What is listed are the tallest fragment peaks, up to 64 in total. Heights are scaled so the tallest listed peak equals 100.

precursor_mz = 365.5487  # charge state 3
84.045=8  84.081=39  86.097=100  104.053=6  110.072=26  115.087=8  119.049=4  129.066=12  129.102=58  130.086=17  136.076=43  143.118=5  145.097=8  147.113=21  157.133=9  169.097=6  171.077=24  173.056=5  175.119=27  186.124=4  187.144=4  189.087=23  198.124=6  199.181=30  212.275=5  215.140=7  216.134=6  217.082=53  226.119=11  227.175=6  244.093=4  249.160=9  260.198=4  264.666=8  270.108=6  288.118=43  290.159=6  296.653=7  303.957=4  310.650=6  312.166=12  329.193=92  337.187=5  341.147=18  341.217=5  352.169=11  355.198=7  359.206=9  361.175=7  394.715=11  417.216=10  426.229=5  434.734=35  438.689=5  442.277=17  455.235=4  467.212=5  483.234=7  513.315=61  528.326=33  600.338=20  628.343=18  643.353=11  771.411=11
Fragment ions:
175.119,y1
528.326,y4
264.666,y4^2+
643.353,y5
771.411,y6
434.734,y7^2+
290.159,y7^3+
227.175,b2
199.181,a2
341.147,PQD internal
84.045,imm(Q-NH3)
84.081,imm(K-NH3)
86.097,imm(L/I)
Hits:
#1 LLPQDPQKR (confidence 99%)
Modified residues: none
Formula: C48H83N15O14
Error: -0.1 ppm
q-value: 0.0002
Protein: Maleylacetoacetate isomerase (Gstz1, Q9WVL0)
Position in protein: 88-96
Organism: Mus musculus
Apparently also in the isolation window: TDAIPGR (2+, m/z 365.20): b2 217.082, b3 288.118, y3 329.193, y4 442.277, y5 513.315, y6 628.343

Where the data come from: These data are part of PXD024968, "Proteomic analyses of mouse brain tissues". The sample analysed here came from Mus musculus. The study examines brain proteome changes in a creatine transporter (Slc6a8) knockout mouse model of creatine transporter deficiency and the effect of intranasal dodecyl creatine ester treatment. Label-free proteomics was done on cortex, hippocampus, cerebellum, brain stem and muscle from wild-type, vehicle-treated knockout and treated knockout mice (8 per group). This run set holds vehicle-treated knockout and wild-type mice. Digestion protease: trypsin. Acquisition: HCD on Q Exactive HF.